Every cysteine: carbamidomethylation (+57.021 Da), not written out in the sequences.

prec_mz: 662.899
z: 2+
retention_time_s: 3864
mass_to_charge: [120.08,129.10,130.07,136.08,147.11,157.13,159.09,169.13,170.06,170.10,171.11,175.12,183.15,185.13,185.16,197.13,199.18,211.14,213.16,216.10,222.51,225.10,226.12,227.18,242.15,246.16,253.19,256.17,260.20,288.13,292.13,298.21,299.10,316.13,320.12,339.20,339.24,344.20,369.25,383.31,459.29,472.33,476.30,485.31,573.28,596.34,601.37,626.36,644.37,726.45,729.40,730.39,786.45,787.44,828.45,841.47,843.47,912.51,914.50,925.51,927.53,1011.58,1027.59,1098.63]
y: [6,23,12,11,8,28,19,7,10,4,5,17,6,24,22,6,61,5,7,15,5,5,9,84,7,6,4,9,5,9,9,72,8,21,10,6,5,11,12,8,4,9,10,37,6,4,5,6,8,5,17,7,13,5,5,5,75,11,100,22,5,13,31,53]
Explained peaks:
157.13 → internal-LA-CO
175.12 → y1+
185.13 → internal-LA
199.18 → a2+
227.18 → b2+
242.15 → internal-IAG
246.16 → y2+
256.17 → internal-AIA
298.21 → b3+
369.25 → internal-LAIA
472.33 → y4+
601.37 → y5+
786.45 → y7+
843.47 → y8+
914.50 → y9+
1027.59 → y10+
1098.63 → y11+
Interpretation: ILAIAGGQELLAR
Certainty: 0.99
Mods: none
Calculated monoisotopic mass: 1323.7874 Da
Explained intensity: 57%
Backbone bonds with an ion: 9 of 12
Precursor neutral mass: 1323.783 Da
Order not shown by the fragments: G7-Q8
Probable second peptide in the scan: WEVADLQPQLK [z=2] - y1+ 147.11, y2+ 260.20, b2+ 316.13, y4+ 485.31, y6+ 726.45, y7+ 841.47, y8+ 912.51, y9+ 1011.58

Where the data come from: Biological source: Homo sapiens. Experimental condition: material: liver tissue; method: LC-MS/MS, Q Exactive HF. The fragments were produced by HCD.